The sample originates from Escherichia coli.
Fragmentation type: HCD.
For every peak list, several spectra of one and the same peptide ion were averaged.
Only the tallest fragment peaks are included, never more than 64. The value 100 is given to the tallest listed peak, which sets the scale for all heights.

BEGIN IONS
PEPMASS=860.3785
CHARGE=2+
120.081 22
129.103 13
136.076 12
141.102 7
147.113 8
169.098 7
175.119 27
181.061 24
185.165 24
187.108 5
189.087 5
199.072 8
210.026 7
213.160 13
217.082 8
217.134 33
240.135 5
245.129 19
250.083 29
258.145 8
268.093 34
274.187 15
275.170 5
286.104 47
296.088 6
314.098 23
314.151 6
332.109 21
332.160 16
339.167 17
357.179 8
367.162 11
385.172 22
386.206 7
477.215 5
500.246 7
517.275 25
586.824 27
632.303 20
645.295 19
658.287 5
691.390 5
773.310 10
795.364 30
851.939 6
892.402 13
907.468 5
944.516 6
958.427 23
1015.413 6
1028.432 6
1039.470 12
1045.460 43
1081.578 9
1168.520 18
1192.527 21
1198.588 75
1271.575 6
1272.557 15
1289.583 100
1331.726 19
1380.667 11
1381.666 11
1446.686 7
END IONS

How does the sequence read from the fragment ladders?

The precursor, m/z 860.3785 with charge state 2+, has neutral mass 1718.742 Da.

For the y series, read from the C-terminus and start from water plus a proton (19.018):
y1 147.113: +128.095 = K
y2 275.170: +128.057 = Q
y4 517.275: +242.105 = a mass that would fit N + Q
y5 632.303: +115.028 = D
y6 795.364: +163.061 = Y
y7 958.427: +163.063 = Y
y8 1045.460: +87.033 = S
y9 1192.527: +147.067 = F
y10 1289.583: +97.056 = P
Final y -> MH+: 430.17 = an open gap

b series, N-terminal end first, starting from the mass of a proton (1.007):
b2 217.082: +216.075 = a mass that would fit C + L/I, or D + T, or E + S
b3 332.109: +115.027 = a mass that would fit D

Across the two ladders, b 332.109 to the complement of y 1289.583: 99.07 = V

That gives (216.075 Da)(115.027 Da)VPFSYYD(242.105 Da)QK; these steps do not settle the rest.

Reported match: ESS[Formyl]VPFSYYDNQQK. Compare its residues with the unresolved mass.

The gap of 216.075 is ES, calculated 216.075.
The gap of 115.027 is S[Formyl], calculated 115.027.
The gap of 242.105 is NQ, calculated 242.102.
The peptide's calculated mass is 1718.742 Da.

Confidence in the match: fairly high, 95%
Fragment ions: 120.081 = imm(F), 129.103 = y1-H2O, 136.076 = imm(Y), 147.113 = y1, 189.087 = a2, 199.072 = b2-H2O, 217.082 = b2, 217.134 = int. PF-CO, 245.129 = int. PF, 258.145 = y2-NH3, 275.170 = y2, 314.098 = b3-H2O, 314.151 = int. PFS-H2O, 332.109 = b3, 332.160 = int. PFS, 386.206 = y3-NH3, 500.246 = y4-NH3, 517.275 = y4, 632.303 = y5, 645.295 = y10(2+), 658.287 = int. PFSYY, 773.310 = int. PFSYYD, 795.364 = y6, 958.427 = y7, 1028.432 = y8-NH3, 1045.460 = y8, 1192.527 = y9, 1271.575 = y10-H2O, 1272.557 = y10-NH3, 1289.583 = y10